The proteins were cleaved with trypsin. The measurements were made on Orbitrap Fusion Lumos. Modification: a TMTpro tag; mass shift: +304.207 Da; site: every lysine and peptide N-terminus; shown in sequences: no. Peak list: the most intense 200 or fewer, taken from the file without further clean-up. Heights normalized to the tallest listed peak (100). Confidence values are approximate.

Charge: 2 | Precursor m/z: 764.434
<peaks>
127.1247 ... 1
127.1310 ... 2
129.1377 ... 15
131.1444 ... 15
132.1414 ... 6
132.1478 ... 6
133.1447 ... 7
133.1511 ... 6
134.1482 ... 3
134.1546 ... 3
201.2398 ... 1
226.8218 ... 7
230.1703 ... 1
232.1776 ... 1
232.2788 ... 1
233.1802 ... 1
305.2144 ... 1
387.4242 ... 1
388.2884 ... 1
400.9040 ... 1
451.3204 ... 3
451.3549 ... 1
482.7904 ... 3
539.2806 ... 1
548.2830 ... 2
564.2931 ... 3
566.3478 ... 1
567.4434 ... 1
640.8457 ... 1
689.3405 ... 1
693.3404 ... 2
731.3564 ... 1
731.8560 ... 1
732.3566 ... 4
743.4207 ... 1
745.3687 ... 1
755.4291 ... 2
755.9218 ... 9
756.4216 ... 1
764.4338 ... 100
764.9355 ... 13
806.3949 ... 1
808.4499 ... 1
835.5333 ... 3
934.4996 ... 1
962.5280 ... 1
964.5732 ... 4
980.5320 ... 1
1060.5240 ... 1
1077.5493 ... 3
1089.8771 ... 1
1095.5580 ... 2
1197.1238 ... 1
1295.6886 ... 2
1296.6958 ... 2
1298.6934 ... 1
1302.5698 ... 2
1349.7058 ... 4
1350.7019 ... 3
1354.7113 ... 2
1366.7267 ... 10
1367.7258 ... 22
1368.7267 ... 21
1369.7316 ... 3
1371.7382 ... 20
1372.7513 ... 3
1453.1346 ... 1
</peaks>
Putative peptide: GSDELRDK [strong, 90%]
Molecular formula: C52[13C]14H112N14[15N]4O22 | Cleavages seen: 4 of 7 | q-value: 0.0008 | Residues the ladder does not order: G1-D3, L5-R6
Explained peaks:
* 451.3204 = y1 +K
* 566.3478 = y2 +D
* 835.5333 = y4 +LR
* 964.5732 = y5 +E
* 482.7904 = y5 2+
* 564.2931 = b3 +GSD
* 693.3404 = b4 +E
* 962.5280 = b6 +LR
* 1077.5493 = b7 +D
* 539.2806 = b7 2+
* 1060.5240 = b7-NH3
* 755.4291 = parent-H2O 2+
* 755.9218 = parent-NH3 2+
* 764.4338 = parent 2+
* 305.2144 = cleaved tag
* 127.1247 = tag reporter
* 127.1310 = tag reporter
* 129.1377 = tag reporter
* 131.1444 = tag reporter
* 132.1414 = tag reporter
* 132.1478 = tag reporter
* 133.1447 = tag reporter
* 133.1511 = tag reporter
* 134.1482 = tag reporter
* 134.1546 = tag reporter
* 756.4216 = parent-NH3 2+ iso1
* 764.9355 = parent 2+ iso1